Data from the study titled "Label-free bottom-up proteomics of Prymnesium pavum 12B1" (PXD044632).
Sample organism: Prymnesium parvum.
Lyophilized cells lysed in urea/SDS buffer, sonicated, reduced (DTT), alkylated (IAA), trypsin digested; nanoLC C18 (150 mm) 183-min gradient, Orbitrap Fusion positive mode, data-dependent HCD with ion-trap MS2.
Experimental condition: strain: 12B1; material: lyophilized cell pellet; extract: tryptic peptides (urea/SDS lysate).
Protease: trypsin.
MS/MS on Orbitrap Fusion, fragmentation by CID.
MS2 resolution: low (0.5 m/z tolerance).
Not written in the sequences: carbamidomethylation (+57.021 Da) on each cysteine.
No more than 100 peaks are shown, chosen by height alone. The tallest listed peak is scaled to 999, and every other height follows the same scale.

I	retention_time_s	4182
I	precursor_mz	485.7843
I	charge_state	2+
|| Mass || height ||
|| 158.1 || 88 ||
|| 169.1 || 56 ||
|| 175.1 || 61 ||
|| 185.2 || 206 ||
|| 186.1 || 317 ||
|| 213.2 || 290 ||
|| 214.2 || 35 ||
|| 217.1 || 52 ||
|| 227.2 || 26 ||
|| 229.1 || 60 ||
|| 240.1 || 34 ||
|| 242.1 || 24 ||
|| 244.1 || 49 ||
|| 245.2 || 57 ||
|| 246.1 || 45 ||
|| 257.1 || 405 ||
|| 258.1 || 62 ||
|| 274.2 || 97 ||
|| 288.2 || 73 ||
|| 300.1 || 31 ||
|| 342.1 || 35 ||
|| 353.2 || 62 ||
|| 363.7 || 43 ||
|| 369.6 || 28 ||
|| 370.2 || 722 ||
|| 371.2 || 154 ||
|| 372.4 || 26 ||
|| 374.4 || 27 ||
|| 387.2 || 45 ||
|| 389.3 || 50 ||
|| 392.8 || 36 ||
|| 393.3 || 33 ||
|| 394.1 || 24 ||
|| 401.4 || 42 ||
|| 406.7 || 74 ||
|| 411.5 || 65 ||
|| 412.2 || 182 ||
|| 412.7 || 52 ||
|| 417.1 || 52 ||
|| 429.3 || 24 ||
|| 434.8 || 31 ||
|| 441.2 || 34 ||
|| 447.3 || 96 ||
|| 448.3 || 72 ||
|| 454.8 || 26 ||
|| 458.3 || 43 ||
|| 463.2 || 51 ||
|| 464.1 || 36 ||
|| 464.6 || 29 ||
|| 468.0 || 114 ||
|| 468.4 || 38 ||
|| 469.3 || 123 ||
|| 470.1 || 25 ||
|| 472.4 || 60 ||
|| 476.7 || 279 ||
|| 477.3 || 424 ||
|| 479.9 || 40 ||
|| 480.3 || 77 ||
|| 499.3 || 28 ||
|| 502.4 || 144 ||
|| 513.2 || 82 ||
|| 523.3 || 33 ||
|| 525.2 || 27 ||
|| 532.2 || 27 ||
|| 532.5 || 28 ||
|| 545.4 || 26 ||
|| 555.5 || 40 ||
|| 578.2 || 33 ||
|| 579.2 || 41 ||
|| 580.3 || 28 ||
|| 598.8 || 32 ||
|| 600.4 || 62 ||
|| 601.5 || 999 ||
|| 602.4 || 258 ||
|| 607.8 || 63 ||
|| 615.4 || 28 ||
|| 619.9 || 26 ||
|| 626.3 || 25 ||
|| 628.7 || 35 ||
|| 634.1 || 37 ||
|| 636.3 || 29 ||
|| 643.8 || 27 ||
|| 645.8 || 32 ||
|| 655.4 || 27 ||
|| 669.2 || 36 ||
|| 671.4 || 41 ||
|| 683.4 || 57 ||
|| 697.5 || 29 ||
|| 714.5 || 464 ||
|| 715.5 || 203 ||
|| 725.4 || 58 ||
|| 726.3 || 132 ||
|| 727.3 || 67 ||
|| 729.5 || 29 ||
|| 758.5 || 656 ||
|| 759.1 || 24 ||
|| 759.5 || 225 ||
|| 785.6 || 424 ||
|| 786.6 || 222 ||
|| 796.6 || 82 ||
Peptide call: NAAIVDLVR - secure, 99%
Modifications: none; Molecular formula: C42H75N13O13; Calculated monoisotopic mass: 969.5607 Da; Mass error: -6.9 ppm; Bonds covered: 7 of 8; Protein match: Chitin-binding type-4 domain-containing protein (AB1Y20_013447, A0AB34IJ35); Organism: Prymnesium parvum; Neutral mass: 969.554 Da
Ions assigned: 158.1: a2 or y1-NH3 | 169.1: b2-NH3 | 175.1: y1 | 186.1: b2 | 229.1: a3 | 257.1: b3 | 274.2: y2 | 353.2: b4-NH3 | 370.2: b4 | 371.2: b4 isotope | 387.2: y3 | 469.3: b5 | 470.1: b5 isotope | 476.7: p-H2O²⁺ | 502.4: y4 | 601.5: y5 | 602.4: y5 isotope | 714.5: y6 | 715.5: y6 isotope | 785.6: y7 | 786.6: y7 isotope | 796.6: b8